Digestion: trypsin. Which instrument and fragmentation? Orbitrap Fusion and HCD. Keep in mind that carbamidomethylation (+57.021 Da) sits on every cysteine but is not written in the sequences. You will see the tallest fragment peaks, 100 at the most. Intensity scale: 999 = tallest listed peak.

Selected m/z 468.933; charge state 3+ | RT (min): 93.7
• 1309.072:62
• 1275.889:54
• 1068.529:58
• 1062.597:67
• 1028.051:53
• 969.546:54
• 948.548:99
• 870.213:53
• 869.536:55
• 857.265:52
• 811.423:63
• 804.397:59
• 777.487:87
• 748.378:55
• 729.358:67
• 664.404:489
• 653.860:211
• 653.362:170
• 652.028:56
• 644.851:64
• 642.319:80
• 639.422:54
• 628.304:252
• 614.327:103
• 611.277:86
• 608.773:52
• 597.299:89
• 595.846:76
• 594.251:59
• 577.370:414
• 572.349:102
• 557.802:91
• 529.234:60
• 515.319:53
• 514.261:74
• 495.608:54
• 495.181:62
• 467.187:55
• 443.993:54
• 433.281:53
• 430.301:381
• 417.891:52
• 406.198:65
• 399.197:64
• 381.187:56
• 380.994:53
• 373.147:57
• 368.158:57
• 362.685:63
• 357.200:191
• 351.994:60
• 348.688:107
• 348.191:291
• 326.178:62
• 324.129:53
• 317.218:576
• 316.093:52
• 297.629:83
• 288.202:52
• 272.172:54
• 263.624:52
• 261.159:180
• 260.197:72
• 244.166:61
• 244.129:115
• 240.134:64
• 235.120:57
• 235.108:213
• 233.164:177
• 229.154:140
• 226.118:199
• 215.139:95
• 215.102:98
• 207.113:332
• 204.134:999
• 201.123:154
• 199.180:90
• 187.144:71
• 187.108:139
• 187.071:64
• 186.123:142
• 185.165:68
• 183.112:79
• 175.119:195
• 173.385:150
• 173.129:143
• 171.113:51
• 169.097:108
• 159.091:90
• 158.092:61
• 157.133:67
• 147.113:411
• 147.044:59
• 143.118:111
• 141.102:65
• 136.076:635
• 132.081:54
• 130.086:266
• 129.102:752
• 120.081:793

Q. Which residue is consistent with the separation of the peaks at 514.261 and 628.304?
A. The residue mass of asparagine (N) is 114.043, which matches the gap of 114.043.

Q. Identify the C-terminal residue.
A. K = lysine.

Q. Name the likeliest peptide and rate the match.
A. VDKNGNLSFLIGK
Match probability: 99%

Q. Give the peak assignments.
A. 204.134 [y2] | 120.081 [immonium F] | 129.102 [y1-H2O] | 317.218 [y3] | 664.404 [y6] | 577.370 [y5] | 147.113 [y1] | 430.301 [y4] | 207.113 [SF-CO internal] | 348.191 [LSF internal] | 130.086 [y1-NH3] | 628.304 [b6] | 235.108 [SF internal] | 653.860 [y12++ M+1] | 261.159 [FL internal] | 233.164 [FL-CO internal] | 653.362 [y12++] | 201.123 [LS internal] | 173.129 [LS-CO internal] | 186.123 [y2-H2O] | 187.108 [a2] | 244.129 [DK internal] | 143.118 [IG-CO internal] | 948.548 [y9] | 215.102 [b2] | 777.487 [y7] | 611.277 [b6-NH3] | 183.112 [LS-H2O internal] | 595.846 [y11++] | 514.261 [b5] | 1062.597 [y10] | 406.198 [b8-NH3++] | 644.851 [y12-NH3++] | 399.197 [NGNL internal] | 362.685 [b7-NH3++] | 171.113 [IG internal]

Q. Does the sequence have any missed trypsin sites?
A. Total missed: 1 (after K3).

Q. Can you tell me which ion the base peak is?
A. m/z: 204.134 | Ion: y2 | Description: the last 2 residues (GK), charge 1+

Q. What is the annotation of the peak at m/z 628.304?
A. The ion observed at m/z 628.304 is b6. It represents the first 6 residues (VDKNGN), charge 1+.

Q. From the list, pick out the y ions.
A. y1, y2, y3, y4, y5, y6, y7, y9, y10, y11 and y12.